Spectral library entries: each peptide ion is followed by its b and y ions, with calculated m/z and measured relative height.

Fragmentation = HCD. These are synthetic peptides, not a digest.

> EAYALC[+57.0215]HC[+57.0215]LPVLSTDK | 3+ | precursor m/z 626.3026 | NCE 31
	147.113: 8407 y1
	201.087: 2428 b2
	363.187: 2203 y3
	380.216: 2416 y7++
	435.187: 1793 b4
	450.219: 1449 y4
	516.773: 962 y9++
	563.304: 5034 y5
	585.303: 3503 y10++
	657.802: 410 b11++
	665.318: 2252 y11++
	714.344: 276 b12++
	721.860: 1968 y12++
	757.379: 2422 y13++
	757.860: 1196 b13++
	759.425: 9999 y7
	838.910: 1107 y14++
	865.897: 171 b15++
	872.509: 1313 y8
	1005.392: 151 b8
	1032.539: 1133 y9

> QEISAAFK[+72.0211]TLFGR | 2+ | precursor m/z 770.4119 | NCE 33
	175.119: 1196 y1
	232.140: 1214 y2
	258.108: 3962 b2
	371.193: 1319 b3
	379.209: 1512 y3
	458.225: 207 b4
	470.766: 112 y7++
	492.293: 1012 y4
	593.341: 2871 y5
	793.457: 3520 y6
	940.525: 5224 y7
	1011.562: 7402 y8
	1082.599: 3942 y9
	1169.631: 9999 y10
	1282.715: 6113 y11
	1411.758: 550 y12

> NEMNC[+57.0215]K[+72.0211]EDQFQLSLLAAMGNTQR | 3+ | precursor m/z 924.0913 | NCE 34
	175.119: 2754 y1
	244.093: 3115 b2
	303.178: 432 y2
	375.133: 1189 b3
	404.225: 642 y3
	489.176: 639 b4
	518.268: 989 y4
	575.290: 6371 y5
	706.330: 4760 y6
	777.367: 7240 y7
	848.404: 9999 y8
	961.475: 6225 y17++
	961.488: 6225 y9
	1074.572: 1774 y10
	1161.604: 3357 y11
	1274.688: 1207 y12

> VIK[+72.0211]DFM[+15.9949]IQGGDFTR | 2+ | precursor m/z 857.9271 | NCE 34
	175.119: 4619 y1
	213.160: 2336 b2
	276.167: 893 y2
	413.276: 2639 b3
	423.235: 4658 y3
	538.262: 552 y4
	595.283: 1505 y5
	652.305: 9999 y6
	675.371: 669 b5
	720.347: 336 b12++
	780.363: 9203 y7
	822.407: 628 b6
	893.448: 7753 y8
	1040.483: 2512 y9
	1187.551: 2472 y10
	1302.578: 4506 y11
	1439.688: 4973 b12
	1502.694: 2230 y12

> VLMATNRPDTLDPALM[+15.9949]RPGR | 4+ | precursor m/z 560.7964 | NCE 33
	165.100: 81 y3++
	175.119: 566 y1
	213.160: 2312 b2
	232.140: 61 y2
	243.151: 40 y4++
	329.193: 369 y3
	344.200: 155 b3
	373.211: 54 y6++
	408.729: 46 y7++
	457.255: 9999 y8++
	537.619: 45 y14+++
	575.634: 122 y15+++
	609.316: 758 y16+++
	621.835: 368 y11++
	632.995: 1822 y17+++
	676.675: 3681 y18+++
	714.370: 1148 y19+++
	727.875: 235 y13++

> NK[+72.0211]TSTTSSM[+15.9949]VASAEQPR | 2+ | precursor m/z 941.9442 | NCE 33
	175.119: 695 y1
	272.172: 2522 y2
	315.166: 9999 b2
	400.230: 1249 y3
	416.214: 2119 b3
	503.246: 289 b4
	529.273: 1182 y4
	600.310: 1573 y5
	687.342: 3413 y6
	758.379: 3735 y7
	857.448: 2333 y8
	1004.483: 1044 y9
	1091.515: 1590 y10
	1178.547: 2455 y11
	1279.595: 1821 y12
	1380.642: 1440 y13
	1467.674: 1843 y14
	1568.722: 2232 y15

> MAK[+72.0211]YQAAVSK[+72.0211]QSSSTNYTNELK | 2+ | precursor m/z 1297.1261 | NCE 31
	147.113: 577 y1
	203.085: 465 b2
	260.197: 1032 y2
	389.239: 654 y3
	403.201: 9999 b3
	503.282: 2173 y4
	566.264: 2151 b4
	604.330: 2396 y5
	694.323: 918 b5
	719.356: 68 b12++
	765.360: 2259 b6
	767.393: 1391 y6
	786.381: 40 y13++
	836.397: 2744 b7
	881.436: 1564 y7
	935.466: 3032 b8
	982.484: 910 y8
	1022.498: 670 b9
	1069.516: 1305 y9
	1096.029: 41 y19++
	1156.548: 1587 y10
	1243.580: 2920 y11
	1350.672: 101 b11
	1371.639: 2412 y12
	1437.704: 25 b12
	1524.736: 119 b13
	1571.755: 954 y13
	1658.787: 4145 y14
	1712.816: 20 b15
	1757.855: 1366 y15
	1828.892: 1401 y16
	1899.929: 1128 y17
	1989.922: 48 b17

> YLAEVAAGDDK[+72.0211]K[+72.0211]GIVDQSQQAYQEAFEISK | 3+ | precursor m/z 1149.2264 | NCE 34
	147.113: 6210 y1
	234.145: 9999 y2
	277.155: 6655 b2
	347.229: 6074 y3
	348.192: 3923 b3
	476.271: 5795 y4
	477.234: 4497 b4
	623.340: 4277 y5
	694.377: 4938 y6
	823.420: 3305 y7
	1114.542: 7099 y9
	1185.579: 5014 y10
	1528.728: 2226 y13

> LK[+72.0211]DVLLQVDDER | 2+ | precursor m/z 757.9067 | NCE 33
	175.119: 2966 y1
	304.162: 3996 y2
	314.207: 4179 b2
	419.188: 1544 y3
	429.234: 4943 b3
	494.259: 98 y8++
	528.303: 1712 b4
	534.215: 892 y4
	633.284: 1542 y5
	641.387: 759 b5
	761.342: 3440 y6
	874.427: 6210 y7
	987.511: 5600 y8
	1086.579: 2951 y9
	1201.606: 9999 y10
	1401.722: 540 y11